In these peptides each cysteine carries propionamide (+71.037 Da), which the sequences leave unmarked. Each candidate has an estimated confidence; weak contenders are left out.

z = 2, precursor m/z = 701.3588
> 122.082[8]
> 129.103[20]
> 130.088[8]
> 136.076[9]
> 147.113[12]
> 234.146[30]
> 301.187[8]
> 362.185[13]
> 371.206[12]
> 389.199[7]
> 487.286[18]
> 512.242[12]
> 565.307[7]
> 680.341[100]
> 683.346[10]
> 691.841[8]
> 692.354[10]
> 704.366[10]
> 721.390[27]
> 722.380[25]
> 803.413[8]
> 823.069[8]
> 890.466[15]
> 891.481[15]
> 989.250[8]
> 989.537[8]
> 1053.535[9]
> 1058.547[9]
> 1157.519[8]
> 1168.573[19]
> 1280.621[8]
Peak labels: y1 147.113, y2 234.146, y4 512.242, y6 722.380, b3 371.206, b5 565.307, b6 680.341, b7++ 389.199, b8 890.466, b9 1053.535, b10 1168.573, y1-H2O 129.103, y1-NH3 130.088, y6-H2O 704.366, precursor-H2O++ 692.354, internal PPDPIY 683.346, immonium Y 136.076
Hits: {"RDVPPDPIYN(deam)SK": "firm, 99%"}
Formula: C62H96N16O21 | Calculated mass: 1400.6936 Da | Backbone bonds with an ion: 8 of 11 | Neutral mass: 1400.703 Da | Order not fixed by the main ion series: R1-V3

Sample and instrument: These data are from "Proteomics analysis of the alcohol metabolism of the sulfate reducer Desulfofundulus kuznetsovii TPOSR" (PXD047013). The analysed material came from Desulfofundulus sp. TPOSR. Experimental condition: strain: TPOSR (DSM 110707); genome: GCF_011393055.1; material: cells; treatment: lactate (20 mM) as electron donor; time: mid-exponential phase. Cleaved with trypsin. Precursors were fragmented using HCD; instrument: Orbitrap Exploris 480.